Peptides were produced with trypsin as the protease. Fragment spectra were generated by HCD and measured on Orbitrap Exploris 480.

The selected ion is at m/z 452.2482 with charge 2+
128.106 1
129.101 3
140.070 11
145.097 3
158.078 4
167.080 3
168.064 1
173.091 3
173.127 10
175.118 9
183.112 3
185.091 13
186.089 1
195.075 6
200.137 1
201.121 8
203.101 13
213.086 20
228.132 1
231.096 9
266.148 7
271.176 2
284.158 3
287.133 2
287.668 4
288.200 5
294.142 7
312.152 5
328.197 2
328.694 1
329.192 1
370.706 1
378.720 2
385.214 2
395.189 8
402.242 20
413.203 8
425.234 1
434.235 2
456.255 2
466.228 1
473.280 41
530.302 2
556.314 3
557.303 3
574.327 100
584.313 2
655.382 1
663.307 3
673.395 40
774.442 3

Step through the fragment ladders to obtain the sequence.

A precursor at m/z 452.2482 with charge 2+ means a neutral mass of 902.482 Da.

y ladder, read from the C-terminal end, beginning with water plus a proton (19.018):
y1 175.118: +156.100 = R
y2 288.200: +113.082 = L/I
y3 402.242: +114.042 = N
y4 473.280: +71.038 = A
y5 574.327: +101.047 = T
y6 673.395: +99.068 = V
y7 774.442: +101.047 = T
What is left from the last y ion to MH+: 129.05 = E

ETVTANLR, calculated mass 902.482 Da, is the peptide that was matched. The steps do not tell L from I, so the letters chosen there are not shown by the ladders.

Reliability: 99%
Marked peaks:
mz,ion
175.118,y1
288.200,y2
402.242,y3
473.280,y4
574.327,y5
287.668,y5^2
673.395,y6
774.442,y7
231.096,b2
271.176,y2-NH3
385.214,y3-NH3
456.255,y4-NH3
556.314,y5-H2O
557.303,y5-NH3
655.382,y6-H2O
328.197,y6-H2O^2
378.720,y7-H2O^2
213.086,b2-H2O
312.152,b3-H2O
413.203,b4-H2O
203.101,a2
145.097,internal TA-CO
173.091,internal TA
173.127,internal TV-CO
183.112,internal TV-H2O
200.137,internal NL-CO
201.121,internal TV
228.132,internal NL
287.133,internal TAN